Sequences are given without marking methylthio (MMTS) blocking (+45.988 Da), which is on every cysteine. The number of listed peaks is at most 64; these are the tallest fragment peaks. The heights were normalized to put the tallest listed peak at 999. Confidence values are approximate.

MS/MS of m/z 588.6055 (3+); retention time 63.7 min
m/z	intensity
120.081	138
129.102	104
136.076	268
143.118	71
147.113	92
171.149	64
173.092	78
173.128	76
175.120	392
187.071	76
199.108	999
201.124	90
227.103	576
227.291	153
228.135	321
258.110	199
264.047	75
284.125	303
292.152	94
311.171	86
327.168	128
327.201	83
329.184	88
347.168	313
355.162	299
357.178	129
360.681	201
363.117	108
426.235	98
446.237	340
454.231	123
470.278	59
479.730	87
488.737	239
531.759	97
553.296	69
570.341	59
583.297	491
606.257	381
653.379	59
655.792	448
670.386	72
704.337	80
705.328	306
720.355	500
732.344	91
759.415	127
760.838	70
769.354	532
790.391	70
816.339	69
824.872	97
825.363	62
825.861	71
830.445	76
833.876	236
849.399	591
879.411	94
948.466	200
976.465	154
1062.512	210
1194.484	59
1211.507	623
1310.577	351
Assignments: {"a2": 199.108, "y10": 1211.507, "y7": 849.399, "b2": 227.103, "y14++": 769.354, "y6": 720.355, "y5": 583.297, "y11++": 655.792, "y1": 175.120, "y10++": 606.257, "y11": 1310.577, "y4": 446.237, "internal-GAV": 228.135, "y3": 347.168, "y12++": 705.328, "b3": 284.125, "b4": 355.162, "y15++": 833.876, "y9": 1062.512, "y6++": 360.681, "y8": 948.466, "internal-EGA": 258.110, "internal-EGAV": 357.178, "a4": 327.168, "b5": 454.231, "internal-VCN": 363.117, "a5": 426.235, "y9++": 531.759, "y15-H2O++": 824.872, "y5++": 292.152, "internal-GAVV": 327.201, "internal-EG": 187.071, "internal-CN": 264.047, "y15-NH3++ isotope": 825.861, "y14-NH3++": 760.838, "b6": 553.296, "b8": 816.339, "y15-NH3++": 825.363, "y10-NH3": 1194.484}
Sequence: PEGAVVCNVEHHVGDR
Probability correct: 0.99
Other possibilities: none
Theoretical neutral mass: 1762.7879 Da
Error: +3.8 ppm
Explained intensity: 80%
Backbone bonds with an ion: 14 of 15
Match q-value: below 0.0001
Protein: Large ribosomal subunit protein uL2z (RPL8A, P46286)
Taxon: Arabidopsis thaliana
Observed mass: 1762.795 Da
Order not fixed by the main ion series: G14-D15

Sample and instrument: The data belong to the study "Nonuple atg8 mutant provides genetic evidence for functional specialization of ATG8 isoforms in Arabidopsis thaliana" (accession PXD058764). The sample is from Arabidopsis thaliana. Experimental condition: strain: Col-0; material: seedlings, 7-day-old; extract: streptavidin pull-down of biotinylated proteins, on-bead trypsin digest. Peptides were produced with trypsin as the protease. How were the spectra acquired? On Orbitrap Exploris 480, using HCD.